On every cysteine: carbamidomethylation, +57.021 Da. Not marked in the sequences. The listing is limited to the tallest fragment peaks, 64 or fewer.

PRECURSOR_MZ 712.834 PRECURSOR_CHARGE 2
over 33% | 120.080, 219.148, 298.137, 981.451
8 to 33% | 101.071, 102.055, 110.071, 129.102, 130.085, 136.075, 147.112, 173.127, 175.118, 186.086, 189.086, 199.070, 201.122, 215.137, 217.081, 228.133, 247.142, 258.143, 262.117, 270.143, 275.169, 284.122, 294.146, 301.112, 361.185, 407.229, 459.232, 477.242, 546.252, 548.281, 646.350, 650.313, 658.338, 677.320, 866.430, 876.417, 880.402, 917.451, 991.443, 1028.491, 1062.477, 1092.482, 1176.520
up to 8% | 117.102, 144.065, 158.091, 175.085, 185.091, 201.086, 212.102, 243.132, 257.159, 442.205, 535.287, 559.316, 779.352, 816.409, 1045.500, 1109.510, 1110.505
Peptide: DTVQTTEDQIM[+15.9949]K - very strong, 99%
PTMs: oxidation on M11; Elemental formula: C57H97N15O25S; Matched intensity: 37%; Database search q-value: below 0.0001; Taxon: Sparus aurata; Neutral mass: 1423.653 Da
Peak labels:
- y1, 147.11
- y2, 294.15
- y3, 407.23
- y4, 535.29
- y5, 650.31
- y6, 779.35
- y7, 880.40
- y8, 981.45
- y9, 1109.51
- b2, 217.08
- y1-H2O, 129.10
- y1-NH3, 130.09
- y7-CH4SO, 816.41
- y8-CH4SO, 917.45
- y9-NH3, 1092.48
- y9-H2O^2+, 546.25
- b2-H2O, 199.07
- b3-H2O, 298.14
- a2, 189.09
- Q immonium, 101.07
- E immonium, 102.06
- y9 13C, 1110.51

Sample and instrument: Derived from Sparus aurata. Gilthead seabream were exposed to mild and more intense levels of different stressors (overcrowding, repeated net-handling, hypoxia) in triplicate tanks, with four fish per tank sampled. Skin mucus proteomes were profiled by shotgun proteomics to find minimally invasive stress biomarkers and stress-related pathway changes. Recorded for this sample: material: skin mucus; treatment: hypoxia. Proteolysis: trypsin. Which instrument? Q Exactive.